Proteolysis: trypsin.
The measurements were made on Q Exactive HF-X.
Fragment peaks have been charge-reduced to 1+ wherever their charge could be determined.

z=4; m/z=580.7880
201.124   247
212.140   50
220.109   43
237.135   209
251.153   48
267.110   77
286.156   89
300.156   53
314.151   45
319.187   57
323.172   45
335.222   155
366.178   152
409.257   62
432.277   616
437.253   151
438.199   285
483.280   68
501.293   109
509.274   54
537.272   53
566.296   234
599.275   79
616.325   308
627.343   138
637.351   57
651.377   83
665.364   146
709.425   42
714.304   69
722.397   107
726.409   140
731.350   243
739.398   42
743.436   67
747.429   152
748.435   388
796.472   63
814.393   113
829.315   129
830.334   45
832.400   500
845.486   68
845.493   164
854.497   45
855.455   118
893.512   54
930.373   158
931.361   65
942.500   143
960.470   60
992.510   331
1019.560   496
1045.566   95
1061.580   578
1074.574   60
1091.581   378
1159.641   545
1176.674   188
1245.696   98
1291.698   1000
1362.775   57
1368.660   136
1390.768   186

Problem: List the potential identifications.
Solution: SLVHEVGK[+4.0251]PPQDVTDDS[+79.9663]PPSK[+4.0251] (almost certain, 99%)

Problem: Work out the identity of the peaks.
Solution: y(3)+ (335.222); y(4)+ (432.277); y(5)+ (599.275); y(6)+ (714.304); y(8)+ (930.373); b(2)+ (201.124); b(4)+ (437.253); b(5)+ (566.296); b(6)+ (665.364); b(8)+ (854.497); b(11)+ (1176.674); b(12)+ (1291.698); b(13)+ (1390.768); y(5)-H3PO4+ (501.293); y(5)-H3PO4++ (251.153); y(6)-H3PO4+ (616.325); y(7)-H3PO4+ (731.350); y(7)-H3PO4++ (366.178); y(8)-H3PO4+ (832.400); y(13)-H3PO4+ (1368.660); b(11)-NH3+ (1159.641); b(12)-H2O++ (637.351); a(4)+ (409.257); a(13)+ (1362.775); VH internal (237.135); HE internal (267.110); PPQ internal (323.172); PPQD internal (438.199); PPQDV internal (537.272)

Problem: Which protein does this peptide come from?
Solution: Msx2-interacting protein (SPEN, Q96T58), residues 1206 to 1226.

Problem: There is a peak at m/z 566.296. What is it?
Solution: The identity of the m/z 566.296 peak is b(5)+: the first 5 residues (SLVHE), charge 1+.

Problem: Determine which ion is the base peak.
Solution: m/z 1291.698 = b(12)+; the first 12 residues (SLVHEVGKPPQD), charge 1+.